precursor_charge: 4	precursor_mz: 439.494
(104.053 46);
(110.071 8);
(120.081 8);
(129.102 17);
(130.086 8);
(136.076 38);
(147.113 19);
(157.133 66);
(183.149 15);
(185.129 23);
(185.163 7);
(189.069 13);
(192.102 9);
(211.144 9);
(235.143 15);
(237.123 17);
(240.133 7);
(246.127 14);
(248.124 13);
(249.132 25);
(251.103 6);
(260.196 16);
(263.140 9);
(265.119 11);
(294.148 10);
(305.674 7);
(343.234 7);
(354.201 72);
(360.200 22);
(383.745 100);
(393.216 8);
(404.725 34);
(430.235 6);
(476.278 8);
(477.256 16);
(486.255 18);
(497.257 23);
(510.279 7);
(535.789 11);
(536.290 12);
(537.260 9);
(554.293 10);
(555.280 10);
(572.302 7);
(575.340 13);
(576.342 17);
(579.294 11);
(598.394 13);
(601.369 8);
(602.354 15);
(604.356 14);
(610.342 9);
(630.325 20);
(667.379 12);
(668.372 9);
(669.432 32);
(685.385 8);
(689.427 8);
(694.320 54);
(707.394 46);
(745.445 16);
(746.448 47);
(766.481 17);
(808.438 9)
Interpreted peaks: 360.20: y(4), 497.26: y(5) +H, 249.13: y(5)++, 610.34: y(6) +L, 305.67: y(6)++, 707.39: y(7) +P, 354.20: y(7)++, 808.44: y(8) +T, 404.73: y(8)++, 486.26: y(9)++ +Y, 535.79: y(10)++ +V, 572.30: b(5), 685.39: b(6) +I, 240.13: b(2)-NH3, 120.08: b(2)-H2O++, 554.29: b(5)-H2O, 555.28: b(5)-NH3, 667.38: b(6)-H2O, 110.07: imm(H), 136.08: imm(Y), 536.29: y(10)++ isotope
Proposed peptides: {"QKDLSIVYTPLHGAGR": 0.99}
Calculated monoisotopic mass: 1753.9475 Da | Share of listed intensity explained: 33% | Bonds covered: 8 of 15 | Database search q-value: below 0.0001
Probably mixed in: LPAALAPVK [z=2] - 147.11: y(1), 211.14: b(2), 343.23: y(3), 598.39: y(6), 669.43: y(7), 766.48: y(8)

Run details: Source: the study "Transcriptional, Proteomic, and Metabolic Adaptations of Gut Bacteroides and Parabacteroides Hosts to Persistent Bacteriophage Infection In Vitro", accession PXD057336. Proteolysis was carried out with trypsin. Instrument: Orbitrap Exploris 480 (fragmentation by HCD).